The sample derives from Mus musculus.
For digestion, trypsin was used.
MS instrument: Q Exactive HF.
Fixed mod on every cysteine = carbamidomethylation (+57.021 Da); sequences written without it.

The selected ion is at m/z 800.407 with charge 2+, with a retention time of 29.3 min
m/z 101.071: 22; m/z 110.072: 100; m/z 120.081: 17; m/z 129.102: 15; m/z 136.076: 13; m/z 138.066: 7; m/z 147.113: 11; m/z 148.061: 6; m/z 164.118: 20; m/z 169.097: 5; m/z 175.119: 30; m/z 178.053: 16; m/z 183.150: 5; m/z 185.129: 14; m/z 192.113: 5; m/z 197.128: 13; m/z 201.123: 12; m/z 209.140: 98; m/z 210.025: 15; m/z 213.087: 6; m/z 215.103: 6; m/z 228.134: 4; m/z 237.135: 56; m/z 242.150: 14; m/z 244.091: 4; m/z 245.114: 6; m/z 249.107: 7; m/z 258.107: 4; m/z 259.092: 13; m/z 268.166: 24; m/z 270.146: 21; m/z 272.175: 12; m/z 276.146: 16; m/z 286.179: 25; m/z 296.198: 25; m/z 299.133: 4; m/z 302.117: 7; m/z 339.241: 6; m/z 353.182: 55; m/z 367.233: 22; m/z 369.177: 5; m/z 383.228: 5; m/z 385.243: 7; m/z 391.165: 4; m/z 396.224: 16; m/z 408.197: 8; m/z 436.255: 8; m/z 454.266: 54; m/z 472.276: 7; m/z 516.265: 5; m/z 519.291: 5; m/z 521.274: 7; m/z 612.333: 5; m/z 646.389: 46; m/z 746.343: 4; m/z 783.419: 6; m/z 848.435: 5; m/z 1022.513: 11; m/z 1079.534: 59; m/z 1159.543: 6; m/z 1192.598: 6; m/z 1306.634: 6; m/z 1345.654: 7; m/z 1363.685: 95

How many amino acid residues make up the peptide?
16 residues long.

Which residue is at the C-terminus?
That is arginine (R).

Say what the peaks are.
y1 175.119; y6 646.389; y8 848.435; y10 1022.513; y11 1079.534; y14 1363.685; b2 237.135; b4 408.197; y14-H2O 1345.654; b3-H2O 276.146; a2 209.140; int. LA 185.129; int. TV 201.123; int. NL 228.134; H immonium 110.072

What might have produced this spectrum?
1. HVGNLGSSSDLASTVR	99%

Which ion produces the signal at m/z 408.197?
mz=408.197; ion=b4; description=the first 4 residues (HVGN), charge 1+

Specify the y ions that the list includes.
y1, y6, y8, y10, y11 and y14.

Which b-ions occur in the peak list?
b2 and b4.

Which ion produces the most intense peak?
The signal at m/z 110.072 corresponds to H immonium, namely the immonium ion of histidine.